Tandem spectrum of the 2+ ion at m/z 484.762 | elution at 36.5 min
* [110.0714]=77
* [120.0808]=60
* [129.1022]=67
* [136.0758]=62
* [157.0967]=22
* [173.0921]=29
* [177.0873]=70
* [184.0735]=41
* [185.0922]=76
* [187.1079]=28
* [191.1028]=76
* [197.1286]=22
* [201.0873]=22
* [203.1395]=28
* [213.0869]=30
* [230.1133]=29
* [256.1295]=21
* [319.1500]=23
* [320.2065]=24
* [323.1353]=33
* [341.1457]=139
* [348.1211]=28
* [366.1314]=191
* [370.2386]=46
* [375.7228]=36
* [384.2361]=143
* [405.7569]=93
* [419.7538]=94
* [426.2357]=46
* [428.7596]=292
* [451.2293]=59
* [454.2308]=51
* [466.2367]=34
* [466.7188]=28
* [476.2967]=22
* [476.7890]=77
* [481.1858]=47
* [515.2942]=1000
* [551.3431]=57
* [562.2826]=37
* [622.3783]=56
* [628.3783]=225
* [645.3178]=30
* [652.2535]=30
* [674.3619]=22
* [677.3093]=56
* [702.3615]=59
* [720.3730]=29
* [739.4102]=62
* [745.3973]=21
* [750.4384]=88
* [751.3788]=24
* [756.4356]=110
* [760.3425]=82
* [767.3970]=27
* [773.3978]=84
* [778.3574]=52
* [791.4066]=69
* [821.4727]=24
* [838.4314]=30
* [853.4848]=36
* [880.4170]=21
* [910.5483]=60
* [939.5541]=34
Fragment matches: y5 = 515.29 | y6 = 628.38 | y7 = 756.44 | y8 = 853.48 | b2 = 213.09 | b3 = 341.15 | b4 = 454.23 | y7-NH3 = 739.41 | b3-H2O = 323.14 | b7-NH3 = 791.41 | a2 = 185.09 | a4 = 426.24
Top hit: DPQIPTRAA
Posterior probability: 0.99
Mods: none
Bond coverage: 4 of 8
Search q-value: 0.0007
Protein match: Transport and Golgi organization protein 6 homolog (TANGO6, Q9C0B7)
Residues whose order the peaks leave open: P5-A9

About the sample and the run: Sample source (organism): Homo sapiens. The sample: material: primary tumor tissue (colon); clinical group: colorectal adenocarcinoma; extract: HLA class I peptides (W6/32 immunoprecipitation). Was there a digestion step? No, the peptides were measured without protease treatment. Instrument for these spectra: Orbitrap Ascend.